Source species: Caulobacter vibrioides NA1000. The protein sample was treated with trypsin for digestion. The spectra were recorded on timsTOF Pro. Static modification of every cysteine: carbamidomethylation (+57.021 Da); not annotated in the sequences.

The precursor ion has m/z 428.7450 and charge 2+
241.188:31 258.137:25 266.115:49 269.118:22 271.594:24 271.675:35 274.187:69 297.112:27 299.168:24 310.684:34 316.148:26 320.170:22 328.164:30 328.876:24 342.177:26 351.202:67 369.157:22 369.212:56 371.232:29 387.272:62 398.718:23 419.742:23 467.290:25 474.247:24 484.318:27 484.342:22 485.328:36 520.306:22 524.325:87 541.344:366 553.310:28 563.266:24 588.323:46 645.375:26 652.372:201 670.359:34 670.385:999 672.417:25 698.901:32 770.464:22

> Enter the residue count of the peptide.
Number of residues: 8.

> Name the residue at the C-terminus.
Arginine, R.

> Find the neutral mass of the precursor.
Take the m/z, subtract 1.00728, multiply what remains by 2, and you get 855.475 Da.

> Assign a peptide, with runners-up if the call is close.
SVEGPIVR (0.99)

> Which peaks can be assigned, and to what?
274.187 y2, 387.272 y3, 484.318 y4, 541.344 y5, 670.385 y6, 316.148 b3, 467.290 y4-NH3, 524.325 y5-NH3, 652.372 y6-H2O, 419.742 prec-H2O^2+

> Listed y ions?
y2, y3, y4, y5 and y6.

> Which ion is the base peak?
The m/z 670.385 peak is y6, meaning the last 6 residues (EGPIVR), charge 1+.